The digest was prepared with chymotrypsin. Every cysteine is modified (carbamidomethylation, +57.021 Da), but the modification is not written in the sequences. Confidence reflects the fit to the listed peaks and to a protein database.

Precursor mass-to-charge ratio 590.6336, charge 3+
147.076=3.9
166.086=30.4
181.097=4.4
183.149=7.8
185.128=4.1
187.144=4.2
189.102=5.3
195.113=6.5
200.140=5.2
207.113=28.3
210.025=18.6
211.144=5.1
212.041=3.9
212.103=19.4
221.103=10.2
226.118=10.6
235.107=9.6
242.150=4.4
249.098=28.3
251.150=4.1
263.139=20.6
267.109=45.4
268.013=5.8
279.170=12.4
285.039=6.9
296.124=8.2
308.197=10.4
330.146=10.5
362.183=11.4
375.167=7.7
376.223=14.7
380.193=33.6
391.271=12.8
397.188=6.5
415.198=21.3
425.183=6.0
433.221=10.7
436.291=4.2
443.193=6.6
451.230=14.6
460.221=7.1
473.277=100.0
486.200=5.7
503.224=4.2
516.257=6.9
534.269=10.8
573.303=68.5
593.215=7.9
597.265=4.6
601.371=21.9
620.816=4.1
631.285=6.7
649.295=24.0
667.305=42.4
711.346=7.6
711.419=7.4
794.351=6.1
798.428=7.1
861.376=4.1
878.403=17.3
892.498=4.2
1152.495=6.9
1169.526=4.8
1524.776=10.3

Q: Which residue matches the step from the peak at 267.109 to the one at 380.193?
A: Observed 113.084, residue mass 113.084, matched to leucine or isoleucine (L/I).

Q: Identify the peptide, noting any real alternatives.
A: EHLATDPNYQKPPLF
Conf.: 99%

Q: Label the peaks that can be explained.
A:
166.09	y1
279.17	y2
376.22	y3
473.28	y4
601.37	y5
892.50	y7
267.11	b2
380.19	b3
451.23	b4
226.12	b4²⁺
667.31	b6
878.40	b8
1169.53	b10
249.10	b2-H2O
362.18	b3-H2O
433.22	b4-H2O
534.27	b5-H2O
649.30	b6-H2O
861.38	b8-NH3
1152.50	b10-NH3
183.15	internal PL-CO
185.13	internal LA
195.11	internal PP
211.14	internal PL
212.10	internal PN
251.15	internal HL
308.20	internal PPL
375.17	internal PNY
436.29	internal KPPL
503.22	internal PNYQ

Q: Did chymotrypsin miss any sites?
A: Missed cleavage count: 3; located after L3, Y9 and L14.

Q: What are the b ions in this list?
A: b2, b3, b4, b6, b8 and b10.

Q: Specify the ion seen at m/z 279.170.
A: The ion y2 accounts for m/z 279.170: the last 2 residues (LF), charge 1+.